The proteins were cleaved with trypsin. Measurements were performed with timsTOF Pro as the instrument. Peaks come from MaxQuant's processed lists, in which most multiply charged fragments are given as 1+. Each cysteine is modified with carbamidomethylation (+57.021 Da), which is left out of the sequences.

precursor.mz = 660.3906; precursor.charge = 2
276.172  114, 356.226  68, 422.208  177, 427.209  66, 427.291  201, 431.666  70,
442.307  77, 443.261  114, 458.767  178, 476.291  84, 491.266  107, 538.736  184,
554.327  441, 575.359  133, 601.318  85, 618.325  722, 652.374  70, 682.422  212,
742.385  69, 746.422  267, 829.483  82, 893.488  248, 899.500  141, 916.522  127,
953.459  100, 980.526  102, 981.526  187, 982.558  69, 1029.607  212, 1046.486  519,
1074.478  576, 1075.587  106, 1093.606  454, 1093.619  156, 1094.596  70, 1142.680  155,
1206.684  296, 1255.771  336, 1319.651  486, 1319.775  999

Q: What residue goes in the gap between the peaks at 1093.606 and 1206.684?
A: A gap of 113.078 fits leucine or isoleucine (L/I), residue mass 113.084.

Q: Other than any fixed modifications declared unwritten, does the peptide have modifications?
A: Yes, specifically oxidation on M9.

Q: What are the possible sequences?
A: LLLSFKPVM[+15.9949]QK
Confidence in the match: confident

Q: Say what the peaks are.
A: {"422.208": "y3+", "618.325": "y5+", "746.422": "y6+", "893.488": "y7+", "980.526": "y8+", "1093.606": "y9+", "1206.684": "y10+", "427.291": "b4+", "554.327": "y5-CH4SO+", "682.422": "y6-CH4SO+", "916.522": "y8-CH4SO+", "1029.607": "y9-CH4SO+", "1075.587": "y9-H2O+", "1319.775": "prec+"}

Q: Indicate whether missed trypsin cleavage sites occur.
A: It has none.

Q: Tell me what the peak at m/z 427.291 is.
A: m/z 427.291 represents b4+, namely the first 4 residues (LLLS), charge 1+.

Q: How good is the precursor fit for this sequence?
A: Against the calculated m/z of 660.3914, the error is -1.2 ppm.

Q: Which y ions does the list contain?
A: y3, y5, y6, y7, y8, y9 and y10.